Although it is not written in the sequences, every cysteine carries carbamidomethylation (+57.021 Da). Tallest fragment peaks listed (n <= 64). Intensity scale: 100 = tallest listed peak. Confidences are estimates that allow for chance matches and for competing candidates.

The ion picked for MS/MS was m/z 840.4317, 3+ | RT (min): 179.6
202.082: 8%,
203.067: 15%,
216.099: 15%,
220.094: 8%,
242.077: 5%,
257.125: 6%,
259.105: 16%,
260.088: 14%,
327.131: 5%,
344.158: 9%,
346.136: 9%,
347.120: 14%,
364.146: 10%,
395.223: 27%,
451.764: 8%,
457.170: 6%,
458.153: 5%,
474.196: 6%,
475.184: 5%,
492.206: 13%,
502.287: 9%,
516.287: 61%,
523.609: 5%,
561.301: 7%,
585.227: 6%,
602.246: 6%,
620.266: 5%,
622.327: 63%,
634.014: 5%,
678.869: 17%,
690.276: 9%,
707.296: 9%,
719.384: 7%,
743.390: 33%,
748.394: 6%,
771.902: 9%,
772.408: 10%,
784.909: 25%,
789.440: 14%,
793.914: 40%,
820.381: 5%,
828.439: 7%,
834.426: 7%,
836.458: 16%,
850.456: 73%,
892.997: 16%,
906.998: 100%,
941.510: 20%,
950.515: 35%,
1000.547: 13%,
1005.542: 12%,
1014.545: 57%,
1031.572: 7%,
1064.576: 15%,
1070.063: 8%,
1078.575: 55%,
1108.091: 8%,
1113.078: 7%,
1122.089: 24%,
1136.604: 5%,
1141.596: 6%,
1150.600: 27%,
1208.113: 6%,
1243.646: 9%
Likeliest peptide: RFRTIDIEPDIETLLSQQSGNS
Match confidence: 99%
Mods: none
Chemical formula: C107H175N31O39
Monoisotopic mass: 2518.2663 Da
Mass error: +2.7 ppm
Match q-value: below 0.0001
Observed mass: 2518.273 Da
Residues whose order the peaks leave open: R1-D6, P9-D10, N21-S22
Peaks accounted for: 202.082: y2-H2O; 203.067: y2-NH3; 216.099: int SQ; 220.094: y2; 257.125: int QQ; 259.105: y3-H2O; 260.088: y3-NH3; 344.158: int SQQ; 346.136: y4-H2O; 347.120: y4-NH3; 364.146: y4; 395.223: b6++; 451.764: b7++; 474.196: y5-H2O; 475.184: y5-NH3; 492.206: y5; 516.287: b8++; 620.266: y6; 622.327: b10++; 678.869: b11++; 690.276: y7-NH3; 707.296: y7; 743.390: b12++; 772.408: b6-NH3; 784.909: b13-H2O++; 789.440: b6; 793.914: b13++; 820.381: y8; 834.426: prec-H2O+++; 850.456: b14++; 906.998: b15++; 941.510: b16-H2O++; 950.515: b16++; 1005.542: b17-H2O++; 1014.545: b17++; 1031.572: b8; 1070.063: b18-NH3++; 1078.575: b18++; 1113.078: b19-H2O++; 1122.089: b19++; 1141.596: b20-H2O++; 1150.600: b20++; 1243.646: b10

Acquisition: Species of origin: Mus musculus. Sample details: material: primary hepatocytes; genotype: liver-specific Cluh knockout. Peptides were generated by digestion with trypsin. The fragmentation method was HCD, and the measurements were made on Q Exactive.